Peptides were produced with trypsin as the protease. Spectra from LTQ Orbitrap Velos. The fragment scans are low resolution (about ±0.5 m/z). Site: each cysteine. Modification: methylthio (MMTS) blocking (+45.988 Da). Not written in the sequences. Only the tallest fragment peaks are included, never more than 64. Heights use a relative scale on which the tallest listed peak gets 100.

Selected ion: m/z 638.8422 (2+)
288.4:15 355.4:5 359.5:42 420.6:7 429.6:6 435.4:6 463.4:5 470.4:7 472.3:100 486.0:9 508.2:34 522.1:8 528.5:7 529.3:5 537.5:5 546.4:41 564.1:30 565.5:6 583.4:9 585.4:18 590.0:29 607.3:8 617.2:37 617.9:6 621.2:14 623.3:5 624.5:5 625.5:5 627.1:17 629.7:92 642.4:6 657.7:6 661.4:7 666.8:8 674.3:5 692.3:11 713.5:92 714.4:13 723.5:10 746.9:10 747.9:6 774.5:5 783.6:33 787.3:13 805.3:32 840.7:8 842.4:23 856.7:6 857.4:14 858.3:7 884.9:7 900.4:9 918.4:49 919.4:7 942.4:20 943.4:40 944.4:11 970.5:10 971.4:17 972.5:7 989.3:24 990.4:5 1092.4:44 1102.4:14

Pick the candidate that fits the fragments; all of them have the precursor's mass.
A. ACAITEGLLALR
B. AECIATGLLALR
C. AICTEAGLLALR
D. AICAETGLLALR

C - AICTEAGLLALR. Matching the b and y ions to the spectrum gives 11 for A, 11 for B, 17 for C and 13 for D.

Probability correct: 99%
Peak identities: 288.4 = y2, 472.3 = y4, 585.4 = y5, 642.4 = y6, 713.5 = y7, 842.4 = y8, 943.4 = y9, 1092.4 = y10, 564.1 = b5, 692.3 = b7, 805.3 = b8, 918.4 = b9, 989.3 = b10, 1102.4 = b11, 617.2 = b6-H2O, 674.3 = b7-H2O, 787.3 = b8-H2O, 900.4 = b9-H2O, 971.4 = b10-H2O, 629.7 = p-H2O++, 714.4 = y7 13C, 919.4 = b9 13C, 944.4 = y9 13C, 972.5 = b10-H2O 13C, 990.4 = b10 13C